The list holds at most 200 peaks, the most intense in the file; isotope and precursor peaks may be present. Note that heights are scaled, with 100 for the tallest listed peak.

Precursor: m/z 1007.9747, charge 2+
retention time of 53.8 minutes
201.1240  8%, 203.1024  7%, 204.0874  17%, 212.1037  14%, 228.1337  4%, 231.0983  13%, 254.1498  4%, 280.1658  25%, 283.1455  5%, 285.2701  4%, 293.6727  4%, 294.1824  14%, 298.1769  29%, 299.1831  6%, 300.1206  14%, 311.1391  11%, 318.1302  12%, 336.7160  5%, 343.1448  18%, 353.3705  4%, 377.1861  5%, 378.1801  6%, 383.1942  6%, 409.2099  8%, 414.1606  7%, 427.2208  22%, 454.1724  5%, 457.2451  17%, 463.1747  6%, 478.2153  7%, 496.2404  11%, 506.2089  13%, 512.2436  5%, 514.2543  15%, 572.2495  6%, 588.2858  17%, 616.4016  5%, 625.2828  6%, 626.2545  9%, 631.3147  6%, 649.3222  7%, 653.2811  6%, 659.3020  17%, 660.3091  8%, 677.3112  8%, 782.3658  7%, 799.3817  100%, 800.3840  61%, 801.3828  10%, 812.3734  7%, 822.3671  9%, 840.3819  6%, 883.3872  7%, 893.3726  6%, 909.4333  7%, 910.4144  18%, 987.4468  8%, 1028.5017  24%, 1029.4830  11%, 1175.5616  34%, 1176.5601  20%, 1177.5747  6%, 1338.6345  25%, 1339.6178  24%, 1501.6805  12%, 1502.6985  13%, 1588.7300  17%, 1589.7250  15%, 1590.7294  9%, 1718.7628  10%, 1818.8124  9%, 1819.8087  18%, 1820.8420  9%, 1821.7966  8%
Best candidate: PVTESYYFTQPNMYFK
P(correct): 99%
Other candidates: none close
Elemental formula: C96H131N19O27S; Calculated mass: 2013.9183 Da; Precursor mass error: +8.2 ppm; Share of listed intensity explained: 77%; Bond coverage: 11 of 15; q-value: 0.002; Species: Galleria mellonella; Precursor neutral mass: 2013.935 Da; Stretches of unproven order: P1-V2, T9-Q10, P11-N12, F15-K16
Identified fragments: 294.1824 -> y2, 457.2451 -> y3, 588.2858 -> y4, 799.3817 -> y6, 1028.5017 -> y8, 1175.5616 -> y9, 1338.6345 -> y10, 1501.6805 -> y11, 1588.7300 -> y12, 1818.8124 -> y14, 298.1769 -> b3, 427.2208 -> b4, 514.2543 -> b5, 677.3112 -> b6, 840.3819 -> b7, 987.4468 -> b8, 782.3658 -> y6-NH3, 910.4144 -> y7-NH3, 280.1658 -> b3-H2O, 409.2099 -> b4-H2O, 496.2404 -> b5-H2O, 659.3020 -> b6-H2O, 822.3671 -> b7-H2O, 649.3222 -> a6, 201.1240 -> VT internal, 203.1024 -> TE-CO internal, 212.1037 -> PN internal, 231.0983 -> TE internal, 283.1455 -> YF-CO internal, 300.1206 -> TES-H2O internal, 311.1391 -> YF internal, 318.1302 -> TES internal, 343.1448 -> PNM internal, 377.1861 -> FTQ internal, 506.2089 -> PNMY internal, 653.2811 -> PNMYF internal, 299.1831 -> b3 M+1, 660.3091 -> b6-H2O M+1, 800.3840 -> y6 M+1, 801.3828 -> y6 M+2, 1176.5601 -> y9 M+1, 1589.7250 -> y12 M+1, 1590.7294 -> y12 M+2, 1819.8087 -> y14 M+1

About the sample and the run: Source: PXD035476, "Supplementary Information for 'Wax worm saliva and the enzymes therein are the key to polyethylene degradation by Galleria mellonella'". Source species: Galleria mellonella. Saliva diluted in Tris-Cl/NaCl/DTT/glycerol buffer; tryptic peptides separated on Easy-nLC 1000 with PepMap C18 (15 cm), 60 min gradient; Q Exactive HF, data-dependent top-15 HCD, positive mode; Sequest/Proteome Discoverer search. Experimental condition: material: saliva; time: larva; medium: beeswax. The protease here was trypsin. Spectrometer: Q Exactive HF.